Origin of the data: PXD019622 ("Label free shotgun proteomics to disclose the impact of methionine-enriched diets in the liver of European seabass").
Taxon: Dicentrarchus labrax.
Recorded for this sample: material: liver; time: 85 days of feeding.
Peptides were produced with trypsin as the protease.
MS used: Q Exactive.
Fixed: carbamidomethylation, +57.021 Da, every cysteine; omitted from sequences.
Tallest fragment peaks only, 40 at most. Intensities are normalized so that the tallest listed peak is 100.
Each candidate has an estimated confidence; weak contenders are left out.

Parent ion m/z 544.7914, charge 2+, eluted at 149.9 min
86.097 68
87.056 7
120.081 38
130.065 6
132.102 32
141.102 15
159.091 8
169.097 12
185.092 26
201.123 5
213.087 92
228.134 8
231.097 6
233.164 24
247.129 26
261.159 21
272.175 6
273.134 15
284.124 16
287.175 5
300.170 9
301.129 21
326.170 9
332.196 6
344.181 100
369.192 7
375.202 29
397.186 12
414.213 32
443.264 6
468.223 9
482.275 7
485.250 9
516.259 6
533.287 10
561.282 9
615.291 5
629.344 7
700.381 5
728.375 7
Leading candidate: FLNWLAPDL, confident, 99%
Mods: none; Chemical formula: C54H77N11O13; Cleavages seen: 6 of 8; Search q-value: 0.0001; Measured neutral mass: 1087.568 Da; Order not fixed by the main ion series: F1-L2, L5-A6
Fragment matches:
86.097: L/I immonium
87.056: N immonium
120.081: F immonium
132.102: y1
141.102: int AP-CO
159.091: W immonium
169.097: int AP
185.092: int PD-CO
213.087: int PD
228.134: int LN
233.164: a2
247.129: y2
261.159: b2
272.175: int WL-CO
273.134: int NW-CO
284.124: int APD
300.170: int WL
301.129: int NW
326.170: y3-H2O
344.181: y3
375.202: b3
414.213: int LNW
485.250: int NWLA
533.287: a4
561.282: b4
728.375: b6-NH3